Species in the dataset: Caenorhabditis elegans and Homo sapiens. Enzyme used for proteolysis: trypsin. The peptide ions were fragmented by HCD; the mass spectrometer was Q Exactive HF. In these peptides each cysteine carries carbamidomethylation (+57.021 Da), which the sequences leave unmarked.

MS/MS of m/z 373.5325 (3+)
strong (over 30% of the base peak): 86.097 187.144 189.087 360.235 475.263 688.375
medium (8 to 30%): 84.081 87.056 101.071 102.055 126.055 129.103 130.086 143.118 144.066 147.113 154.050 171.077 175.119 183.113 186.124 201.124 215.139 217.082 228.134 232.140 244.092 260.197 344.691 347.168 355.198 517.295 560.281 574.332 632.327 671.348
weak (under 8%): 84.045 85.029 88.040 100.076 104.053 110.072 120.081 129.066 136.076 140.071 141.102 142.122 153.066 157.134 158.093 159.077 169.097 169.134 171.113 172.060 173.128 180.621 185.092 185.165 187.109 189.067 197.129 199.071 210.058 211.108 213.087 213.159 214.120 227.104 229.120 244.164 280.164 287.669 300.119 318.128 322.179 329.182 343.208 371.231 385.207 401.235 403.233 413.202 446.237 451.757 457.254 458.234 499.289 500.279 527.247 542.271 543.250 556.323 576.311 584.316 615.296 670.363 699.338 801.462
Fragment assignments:
- y1 +K, 147.113
- y3 +GR, 360.235
- y3(2+), 180.621
- y4 +D, 475.263
- y5 +V, 574.332
- y5(2+), 287.669
- y6 +N, 688.375
- y6(2+), 344.691
- y7 +L, 801.462
- y7(2+), 401.235
- y8(2+) +T, 451.757
- b2 +SE, 217.082
- b3 +T, 318.128
- y1-18, 129.103
- y1-17, 130.086
- y3-17, 343.208
- y4-18, 457.254
- y4-17, 458.234
- y5-18, 556.323
- y6-18, 670.363
- y6-17, 671.348
- b2-18, 199.071
- b3-18, 300.119
- b4-18, 413.202
- b5-18, 527.247
- a2, 189.087
- int NV-28, 186.124
- int TL-28, 187.144
- int TL-18, 197.129
- int NV, 214.120
- int TL, 215.139
- int LN, 228.134
- int TLN, 329.182
- imm(E-18), 84.045
- imm(K-17), 84.081
- imm(L/I), 86.097
- imm(N), 87.056
- imm(D), 88.040
- imm(E), 102.055
Best hit: SETLNVDGRK [0.99]
Formula: C45H79N15O18; Monoisotopic mass: 1117.5728 Da; Share of listed intensity explained: 62%; From protein: Transcriptional activator plp-1 (plp-1, Q94230); Location: 94-103; Taxon: Caenorhabditis elegans; Measured neutral mass: 1117.576 Da